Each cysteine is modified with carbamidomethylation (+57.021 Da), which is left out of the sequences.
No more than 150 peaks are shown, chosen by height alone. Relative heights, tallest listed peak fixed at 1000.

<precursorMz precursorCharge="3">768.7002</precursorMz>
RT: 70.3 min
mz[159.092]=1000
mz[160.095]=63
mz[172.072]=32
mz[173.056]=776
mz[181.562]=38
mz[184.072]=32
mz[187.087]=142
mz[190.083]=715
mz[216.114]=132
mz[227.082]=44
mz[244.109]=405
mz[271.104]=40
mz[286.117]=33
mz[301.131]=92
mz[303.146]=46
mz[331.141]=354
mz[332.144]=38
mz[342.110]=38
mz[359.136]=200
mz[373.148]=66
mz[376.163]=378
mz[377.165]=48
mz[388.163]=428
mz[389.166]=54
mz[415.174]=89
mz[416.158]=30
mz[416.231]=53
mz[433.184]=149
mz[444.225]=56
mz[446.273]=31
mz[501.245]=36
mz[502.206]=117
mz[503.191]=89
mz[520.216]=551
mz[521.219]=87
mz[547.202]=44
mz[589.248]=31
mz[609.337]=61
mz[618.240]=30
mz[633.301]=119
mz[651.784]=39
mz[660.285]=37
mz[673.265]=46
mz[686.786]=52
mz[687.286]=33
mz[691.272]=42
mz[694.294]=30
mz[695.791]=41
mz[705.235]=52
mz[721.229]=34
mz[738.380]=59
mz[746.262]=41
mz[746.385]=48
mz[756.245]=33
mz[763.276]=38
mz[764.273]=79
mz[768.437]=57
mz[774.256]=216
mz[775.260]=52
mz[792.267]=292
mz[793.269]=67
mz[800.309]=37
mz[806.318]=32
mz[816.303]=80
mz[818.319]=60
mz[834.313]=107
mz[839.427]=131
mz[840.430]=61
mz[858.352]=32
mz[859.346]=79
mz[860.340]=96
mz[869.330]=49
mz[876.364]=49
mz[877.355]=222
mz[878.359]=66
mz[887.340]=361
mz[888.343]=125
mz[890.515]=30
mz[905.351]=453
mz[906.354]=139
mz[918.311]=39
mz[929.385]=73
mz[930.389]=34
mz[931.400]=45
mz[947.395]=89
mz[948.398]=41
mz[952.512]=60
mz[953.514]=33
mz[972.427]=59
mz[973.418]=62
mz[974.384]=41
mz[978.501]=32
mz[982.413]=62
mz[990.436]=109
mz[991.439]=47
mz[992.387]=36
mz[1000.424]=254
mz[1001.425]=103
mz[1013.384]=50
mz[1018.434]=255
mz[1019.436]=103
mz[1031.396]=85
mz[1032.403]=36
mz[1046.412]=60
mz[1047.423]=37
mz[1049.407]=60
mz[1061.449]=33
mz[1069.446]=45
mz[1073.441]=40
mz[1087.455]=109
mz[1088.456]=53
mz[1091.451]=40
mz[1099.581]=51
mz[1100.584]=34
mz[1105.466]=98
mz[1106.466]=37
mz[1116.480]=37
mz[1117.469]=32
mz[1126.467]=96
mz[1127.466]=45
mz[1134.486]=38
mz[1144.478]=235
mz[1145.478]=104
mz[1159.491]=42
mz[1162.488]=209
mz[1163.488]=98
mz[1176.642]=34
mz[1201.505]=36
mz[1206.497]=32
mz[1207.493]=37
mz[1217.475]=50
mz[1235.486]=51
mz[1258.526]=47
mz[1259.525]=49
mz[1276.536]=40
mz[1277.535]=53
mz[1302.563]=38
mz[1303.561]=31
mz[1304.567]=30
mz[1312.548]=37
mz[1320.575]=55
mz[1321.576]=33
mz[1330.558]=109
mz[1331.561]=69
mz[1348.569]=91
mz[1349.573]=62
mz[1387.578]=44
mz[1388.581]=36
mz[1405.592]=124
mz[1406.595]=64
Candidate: GYSENPVENSQFLTEYVATR
Assignment confidence: 90%
Calculated monoisotopic mass: 2303.0706 Da; Error: +3.5 ppm; Protein: Mitogen-activated protein kinase SLT2/MPK1 (SLT2, Q00772); Position in protein: 177-196; Neutral mass: 2303.079 Da
Annotation: 446.273 (y4); 609.337 (y5 +Y); 738.380 (y6 +E); 839.427 (y7 +T); 952.512 (y8 +L); 1099.581 (y9 +F); 859.346 (b8-17); 840.430 (y7 isotope); 953.514 (y8 isotope); 1100.584 (y9 isotope)

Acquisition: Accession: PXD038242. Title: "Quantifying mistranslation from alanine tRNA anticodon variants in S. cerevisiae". Species of origin: Saccharomyces cerevisiae. Conditions of this sample: material: cells; medium: medium lacking leucine and uracil. Proteolysis was carried out with trypsin. Peptides were fragmented with HCD and the spectra were recorded on Orbitrap Eclipse.